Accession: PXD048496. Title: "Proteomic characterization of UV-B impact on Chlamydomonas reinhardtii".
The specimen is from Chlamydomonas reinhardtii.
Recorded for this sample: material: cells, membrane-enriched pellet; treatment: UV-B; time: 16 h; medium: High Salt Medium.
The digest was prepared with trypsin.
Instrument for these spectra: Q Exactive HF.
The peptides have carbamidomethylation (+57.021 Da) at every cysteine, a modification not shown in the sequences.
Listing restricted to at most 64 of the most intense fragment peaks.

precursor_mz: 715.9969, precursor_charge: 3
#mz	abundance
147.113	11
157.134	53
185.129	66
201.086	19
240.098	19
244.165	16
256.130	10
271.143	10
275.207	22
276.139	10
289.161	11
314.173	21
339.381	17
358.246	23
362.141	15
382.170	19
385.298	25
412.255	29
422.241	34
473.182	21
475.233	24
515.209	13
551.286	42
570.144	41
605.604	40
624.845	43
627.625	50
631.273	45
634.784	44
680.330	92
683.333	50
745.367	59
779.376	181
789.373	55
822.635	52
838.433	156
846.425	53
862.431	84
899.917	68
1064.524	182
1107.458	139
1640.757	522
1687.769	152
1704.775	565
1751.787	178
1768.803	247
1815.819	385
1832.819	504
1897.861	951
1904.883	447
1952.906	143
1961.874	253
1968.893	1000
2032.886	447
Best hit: IAEQSERYQDM[+15.9949]VEEM[+15.9949]KK
Confidence in the match: confident
PTMs: oxidation on M11 and oxidation on M15; Formula: C88H144N24O34S2; Intensity explained: 66%; Bond coverage: 9 of 16; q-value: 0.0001; Measured neutral mass: 2144.969 Da; Residues whose order the peaks leave open: S5-V12
Identified fragments:
ion	m/z
y1	147.113
a2	157.134
b2	185.129
y2	275.207
b3	314.173
y3-CH4SO	358.246
DM[+15.9949]V internal	362.141
y3	422.241
y4	551.286
y5	680.330
y7-CH4SO	862.431
y13-CH4SO	1640.757
y13	1704.775
y14-NH3	1815.819
y14	1832.819
y15-CH4SO	1897.861
y15	1961.874
y16-CH4SO	1968.893
y16	2032.886